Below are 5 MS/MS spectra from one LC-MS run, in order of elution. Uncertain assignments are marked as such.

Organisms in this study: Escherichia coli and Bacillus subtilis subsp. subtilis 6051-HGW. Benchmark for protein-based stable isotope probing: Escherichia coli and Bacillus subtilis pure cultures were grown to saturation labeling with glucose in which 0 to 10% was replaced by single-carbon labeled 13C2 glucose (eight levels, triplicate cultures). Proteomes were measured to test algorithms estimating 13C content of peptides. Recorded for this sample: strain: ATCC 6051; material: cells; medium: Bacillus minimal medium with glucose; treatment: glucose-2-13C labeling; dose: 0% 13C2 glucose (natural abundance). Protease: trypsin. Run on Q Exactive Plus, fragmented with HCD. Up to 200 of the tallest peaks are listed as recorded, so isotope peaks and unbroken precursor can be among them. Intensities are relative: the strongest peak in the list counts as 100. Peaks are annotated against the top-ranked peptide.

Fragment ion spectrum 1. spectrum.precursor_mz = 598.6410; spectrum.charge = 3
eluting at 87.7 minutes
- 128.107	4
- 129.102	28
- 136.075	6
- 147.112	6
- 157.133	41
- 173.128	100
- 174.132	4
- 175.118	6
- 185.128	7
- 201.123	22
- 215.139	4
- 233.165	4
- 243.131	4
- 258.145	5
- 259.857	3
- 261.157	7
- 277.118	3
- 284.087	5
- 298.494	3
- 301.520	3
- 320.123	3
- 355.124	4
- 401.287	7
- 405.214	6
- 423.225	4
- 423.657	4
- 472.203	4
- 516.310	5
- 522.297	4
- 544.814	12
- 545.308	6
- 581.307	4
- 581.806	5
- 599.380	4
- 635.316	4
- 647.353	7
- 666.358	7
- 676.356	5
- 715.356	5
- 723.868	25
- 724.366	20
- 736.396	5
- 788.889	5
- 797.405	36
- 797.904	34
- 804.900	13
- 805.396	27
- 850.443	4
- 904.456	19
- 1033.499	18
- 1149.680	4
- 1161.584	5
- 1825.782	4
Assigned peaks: 175.118 -> y1 +R; 401.287 -> y3 +IL; 516.310 -> y4 +D; 647.353 -> y5 +M; 904.456 -> y7 +EQ; 1033.499 -> y8 +E; 1161.584 -> y9 +K; 581.307 -> y9 2+; 666.358 -> y11 2+ +GI; 723.868 -> y12 2+ +N[Deamidated]; 797.405 -> y13 2+ +F; 201.123 -> b2 +SI; 715.356 -> y12-NH3 2+; 788.889 -> y13-NH3 2+; 173.128 -> a2; 258.145 -> internal KE; 320.123 -> internal FN[Deamidated]G; 174.132 -> a2 13C; 581.806 -> y9 2+ 13C; 724.366 -> y12 2+ 13C; 797.904 -> y13 2+ 13C
Sequence: SIFN[Deamidated]GIKEEQMDILR
Confidence in the match: good, 90%
Elemental formula: C78H128N20O26S
Backbone bonds with an ion: 10 of 14

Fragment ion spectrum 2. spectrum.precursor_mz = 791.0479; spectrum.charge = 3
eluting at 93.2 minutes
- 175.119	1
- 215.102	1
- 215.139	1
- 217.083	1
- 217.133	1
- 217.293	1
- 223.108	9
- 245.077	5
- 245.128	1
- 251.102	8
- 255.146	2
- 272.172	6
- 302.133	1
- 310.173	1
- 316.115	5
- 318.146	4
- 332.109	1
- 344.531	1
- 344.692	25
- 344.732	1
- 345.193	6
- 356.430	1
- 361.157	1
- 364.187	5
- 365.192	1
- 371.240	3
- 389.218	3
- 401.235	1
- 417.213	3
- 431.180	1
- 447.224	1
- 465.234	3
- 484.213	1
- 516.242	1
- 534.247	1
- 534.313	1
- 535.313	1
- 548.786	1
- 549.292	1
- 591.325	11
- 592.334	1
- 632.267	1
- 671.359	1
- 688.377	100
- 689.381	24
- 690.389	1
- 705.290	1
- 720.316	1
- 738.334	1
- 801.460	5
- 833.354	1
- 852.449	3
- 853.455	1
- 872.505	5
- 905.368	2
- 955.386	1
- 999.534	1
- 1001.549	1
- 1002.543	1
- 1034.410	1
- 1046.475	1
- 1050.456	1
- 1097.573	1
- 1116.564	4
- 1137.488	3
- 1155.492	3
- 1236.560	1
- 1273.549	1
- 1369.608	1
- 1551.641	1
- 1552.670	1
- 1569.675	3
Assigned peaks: 175.119 -> y1 +R; 272.172 -> y2 +P; 371.240 -> y3 +V; 591.325 -> y5 +GY; 688.377 -> y6 +P; 344.692 -> y6 2+; 801.460 -> y7 +I; 401.235 -> y7 2+; 872.505 -> y8 +A; 1001.549 -> y9 +E; 1116.564 -> y10 +D; 251.102 -> b2 +SY; 364.187 -> b3 +L; 465.234 -> b4 +T; 738.334 -> b7 +SGE; 955.386 -> b9 +GC[Carbamidomethyl]; 1155.492 -> b11 +LS; 1569.675 -> b15; 255.146 -> y2-NH3; 447.224 -> b4-H2O; 720.316 -> b7-H2O; 1050.456 -> b10-H2O; 1137.488 -> b11-H2O; 1236.560 -> b12-H2O; 223.108 -> a2; 215.102 -> internal VD; 215.139 -> internal LT; 217.083 -> internal DE-CO; 245.077 -> internal DE; 302.133 -> internal SVD; 316.115 -> internal DEA; 318.146 -> internal PGY; 361.157 -> internal C[Carbamidomethyl]LS; 417.213 -> internal PGYV; 431.180 -> internal SVDE; 345.193 -> y6 2+ 13C; 365.192 -> b3 13C; 592.334 -> y5 13C; 689.381 -> y6 13C; 690.389 -> y6 13C2
Sequence: SYLTSGEGC[Carbamidomethyl]LSVDEAIPGYVPR with an M+1 precursor
Confidence in the match: firm, 99%
Elemental formula: C103H160N26O36S
Backbone bonds with an ion: 15 of 21

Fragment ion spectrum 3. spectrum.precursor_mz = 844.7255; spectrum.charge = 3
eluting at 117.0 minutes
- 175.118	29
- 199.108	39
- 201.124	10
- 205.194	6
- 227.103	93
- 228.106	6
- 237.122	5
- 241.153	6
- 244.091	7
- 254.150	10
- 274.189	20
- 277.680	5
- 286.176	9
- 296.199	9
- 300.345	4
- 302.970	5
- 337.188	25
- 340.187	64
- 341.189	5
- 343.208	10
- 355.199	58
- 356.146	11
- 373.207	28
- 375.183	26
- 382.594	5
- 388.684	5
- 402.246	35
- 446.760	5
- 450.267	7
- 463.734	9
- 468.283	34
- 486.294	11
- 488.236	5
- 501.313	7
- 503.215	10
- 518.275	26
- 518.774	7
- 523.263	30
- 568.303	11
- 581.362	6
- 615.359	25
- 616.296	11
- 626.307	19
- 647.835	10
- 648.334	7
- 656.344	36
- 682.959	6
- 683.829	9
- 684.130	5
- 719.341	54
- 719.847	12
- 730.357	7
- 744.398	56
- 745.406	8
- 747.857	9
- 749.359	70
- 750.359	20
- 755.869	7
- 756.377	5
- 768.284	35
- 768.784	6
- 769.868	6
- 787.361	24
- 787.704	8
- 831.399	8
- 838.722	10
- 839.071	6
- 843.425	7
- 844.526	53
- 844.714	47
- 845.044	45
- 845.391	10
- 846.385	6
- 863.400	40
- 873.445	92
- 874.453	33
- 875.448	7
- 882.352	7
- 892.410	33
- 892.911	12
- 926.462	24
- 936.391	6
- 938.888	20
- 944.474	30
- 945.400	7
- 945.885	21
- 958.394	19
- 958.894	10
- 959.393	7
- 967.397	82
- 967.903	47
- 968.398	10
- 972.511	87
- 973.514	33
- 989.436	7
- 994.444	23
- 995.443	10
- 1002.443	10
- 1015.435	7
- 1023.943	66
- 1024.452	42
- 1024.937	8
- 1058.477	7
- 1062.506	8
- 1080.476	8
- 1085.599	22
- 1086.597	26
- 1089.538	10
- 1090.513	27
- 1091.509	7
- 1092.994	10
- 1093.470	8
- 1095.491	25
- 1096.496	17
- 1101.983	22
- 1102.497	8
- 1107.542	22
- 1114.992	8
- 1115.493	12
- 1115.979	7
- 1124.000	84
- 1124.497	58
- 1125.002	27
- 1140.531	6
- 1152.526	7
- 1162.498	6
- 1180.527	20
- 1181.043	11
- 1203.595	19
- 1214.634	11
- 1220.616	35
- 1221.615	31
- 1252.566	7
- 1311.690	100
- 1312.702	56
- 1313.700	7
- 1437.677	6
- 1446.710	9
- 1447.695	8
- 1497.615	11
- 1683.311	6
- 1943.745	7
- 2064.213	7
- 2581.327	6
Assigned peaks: 175.118 -> y1 +R; 523.263 -> y4 +ANY; 749.359 -> y6 +PE; 375.183 -> y6 2+; 863.400 -> y7 +N; 994.444 -> y8 +M; 1095.491 -> y9 +T; 1497.615 -> y13; 882.352 -> y15 2+ +LD[Cation:Ca]; 938.888 -> y16 2+ +L; 967.397 -> y17 2+ +G; 1023.943 -> y18 2+ +L; 1080.476 -> y19 2+ +L; 1124.000 -> y20 2+ +S; 1180.527 -> y21 2+ +I; 787.361 -> y21 3+; 286.176 -> b3 +TAI; 373.207 -> b4 +S; 486.294 -> b5 +L; 1437.677 -> b14; 958.394 -> y17-H2O 2+; 1015.435 -> y18-NH3 2+; 1114.992 -> y20-H2O 2+; 355.199 -> b4-H2O; 468.283 -> b5-H2O; 581.362 -> b6-H2O; 838.722 -> precursor-H2O 3+; 750.359 -> y6 13C; 958.894 -> y17-H2O 2+ 13C; 959.393 -> y17-H2O 2+ 13C2; 967.903 -> y17 2+ 13C; 968.398 -> y17 2+ 13C2; 995.443 -> y8 13C; 1024.452 -> y18 2+ 13C; 1096.496 -> y9 13C; 1115.493 -> y20-H2O 2+ 13C; 1124.497 -> y20 2+ 13C; 1125.002 -> y20 2+ 13C2
Sequence: TAISLLGLLDSEADTMNPEANYR and a calcium ion in place of two protons (+37.947 Da), position not fixed by the fragments
Confidence in the match: good, 90%

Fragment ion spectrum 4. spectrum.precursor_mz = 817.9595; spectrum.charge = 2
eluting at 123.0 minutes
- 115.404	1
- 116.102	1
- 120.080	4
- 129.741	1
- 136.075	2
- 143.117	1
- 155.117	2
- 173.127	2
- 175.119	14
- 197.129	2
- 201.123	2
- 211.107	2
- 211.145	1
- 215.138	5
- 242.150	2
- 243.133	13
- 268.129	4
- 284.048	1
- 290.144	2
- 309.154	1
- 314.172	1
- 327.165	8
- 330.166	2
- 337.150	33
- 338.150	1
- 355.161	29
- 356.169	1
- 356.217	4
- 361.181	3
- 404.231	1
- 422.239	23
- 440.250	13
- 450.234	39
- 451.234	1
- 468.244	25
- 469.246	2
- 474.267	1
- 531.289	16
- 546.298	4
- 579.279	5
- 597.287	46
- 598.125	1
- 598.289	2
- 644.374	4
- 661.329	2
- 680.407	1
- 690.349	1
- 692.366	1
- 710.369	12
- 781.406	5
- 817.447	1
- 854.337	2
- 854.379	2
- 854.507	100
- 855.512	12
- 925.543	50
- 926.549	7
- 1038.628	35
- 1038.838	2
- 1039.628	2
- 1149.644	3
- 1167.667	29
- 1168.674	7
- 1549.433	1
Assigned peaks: 175.119 -> y1 +R; 290.144 -> y2 +D; 361.181 -> y3 +A; 474.267 -> y4 +L; 531.289 -> y5 +G; 644.374 -> y6 +I; 854.507 -> y8 +PL; 925.543 -> y9 +A; 1038.628 -> y10 +L; 1167.667 -> y11 +E; 211.107 -> b2 +LN[Ammonia-loss]; 268.129 -> b3 +G; 355.161 -> b4 +S; 468.244 -> b5 +I; 597.287 -> b6 +E; 710.369 -> b7 +L; 781.406 -> b8 +A; 337.150 -> b4-H2O; 450.234 -> b5-H2O; 579.279 -> b6-H2O; 692.366 -> b7-H2O; 327.165 -> a4; 440.250 -> a5; 173.127 -> internal SI-CO; 201.123 -> internal SI; 211.145 -> internal PL; 215.138 -> internal IE-CO; 242.150 -> internal GLA; 243.133 -> internal IE; 314.172 -> internal ELA; 330.166 -> internal SIE; 356.217 -> internal IEL; 338.150 -> b4-H2O 13C; 451.234 -> b5-H2O 13C; 469.246 -> b5 13C; 598.289 -> b6 13C; 855.512 -> y8 13C; 926.549 -> y9 13C; 1039.628 -> y10 13C; 1168.674 -> y11 13C
Sequence: LN[Ammonia-loss]GSIELAPLIGLADR
Confidence in the match: fair, 70%

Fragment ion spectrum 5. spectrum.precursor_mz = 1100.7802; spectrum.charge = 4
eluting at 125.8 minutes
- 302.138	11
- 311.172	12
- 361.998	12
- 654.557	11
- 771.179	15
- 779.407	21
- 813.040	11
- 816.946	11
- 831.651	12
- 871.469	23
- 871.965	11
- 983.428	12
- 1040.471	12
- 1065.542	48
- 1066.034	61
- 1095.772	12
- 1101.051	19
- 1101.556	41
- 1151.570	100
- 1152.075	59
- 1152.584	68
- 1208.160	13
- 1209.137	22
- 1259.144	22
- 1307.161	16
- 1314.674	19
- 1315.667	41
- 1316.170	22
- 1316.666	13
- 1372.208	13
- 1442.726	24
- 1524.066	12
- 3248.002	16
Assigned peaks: 779.407 -> y6; 1314.674 -> y11; 1442.726 -> y12 +Q; 871.469 -> y15 2+ +SLV; 1065.542 -> y18 2+ +EMQ; 1151.570 -> y20 2+ +TA; 1315.667 -> y23 2+ +NTI; 1372.208 -> y24 2+ +L; 1307.161 -> y23-NH3 2+; 983.428 -> b18-H2O 2+; 1040.471 -> b19-NH3 2+; 1095.772 -> precursor-H2O 4+; 871.965 -> y15 2+ 13C; 1152.075 -> y20 2+ 13C; 1152.584 -> y20 2+ 13C2; 1316.170 -> y23 2+ 13C; 1316.666 -> y23 2+ 13C2
Sequence: MNDEQNSAIHETGEVLNTITAEMQSLVQGIDHIYAEIQR with an M+2 precursor
Confidence in the match: tentative, 55%